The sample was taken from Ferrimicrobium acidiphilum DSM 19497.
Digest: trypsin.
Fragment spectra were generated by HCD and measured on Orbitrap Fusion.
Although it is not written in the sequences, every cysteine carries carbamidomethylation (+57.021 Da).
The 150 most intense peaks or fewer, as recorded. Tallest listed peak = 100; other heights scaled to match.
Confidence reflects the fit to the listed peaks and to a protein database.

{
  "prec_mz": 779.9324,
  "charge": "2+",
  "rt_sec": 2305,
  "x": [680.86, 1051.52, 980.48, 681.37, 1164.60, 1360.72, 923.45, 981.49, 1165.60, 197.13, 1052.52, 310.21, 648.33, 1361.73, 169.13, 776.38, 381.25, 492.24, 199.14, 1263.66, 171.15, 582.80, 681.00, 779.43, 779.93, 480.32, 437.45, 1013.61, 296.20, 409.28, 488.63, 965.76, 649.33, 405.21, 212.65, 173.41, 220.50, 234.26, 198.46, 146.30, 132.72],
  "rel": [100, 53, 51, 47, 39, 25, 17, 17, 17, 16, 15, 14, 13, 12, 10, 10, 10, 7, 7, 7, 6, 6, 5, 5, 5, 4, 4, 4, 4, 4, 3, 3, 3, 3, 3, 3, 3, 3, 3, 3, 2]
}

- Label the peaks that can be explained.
  y3 +TER at 405.21 | y4 +S at 492.24 | y6 +GV at 648.33 | y7 +Q at 776.38 | y8 +F at 923.45 | y9 +G at 980.48 | y10 +A at 1051.52 | y11 +I at 1164.60 | y11(2+) at 582.80 | y12 +V at 1263.66 | y13 +P at 1360.72 | y13(2+) at 680.86 | b2 +VV at 199.14 | b3 +P at 296.20 | a2 at 171.15 | parent(2+) at 779.93 | int VP-28 at 169.13 | int VP at 197.13 | int PVI at 310.21 | int PVIA at 381.25 | int VPVI at 409.28 | y6 isotope at 649.33 | y13(2+) isotope at 681.37 | y9 isotope at 981.49 | y10 isotope at 1052.52 | y11 isotope at 1165.60 | y13 isotope at 1361.73

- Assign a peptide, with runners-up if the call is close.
  - VVPVIAGFQGVSTER (prob. 99%)

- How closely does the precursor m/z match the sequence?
  Calculation gives m/z 779.9330, hence an error of -0.8 ppm.

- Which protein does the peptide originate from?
  Aspartokinase (ask, A0A0D8FUD5), residues 117 to 131.

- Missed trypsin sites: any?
  No.

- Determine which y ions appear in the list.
  y3, y4, y6, y7, y8, y9, y10, y11, y12 and y13.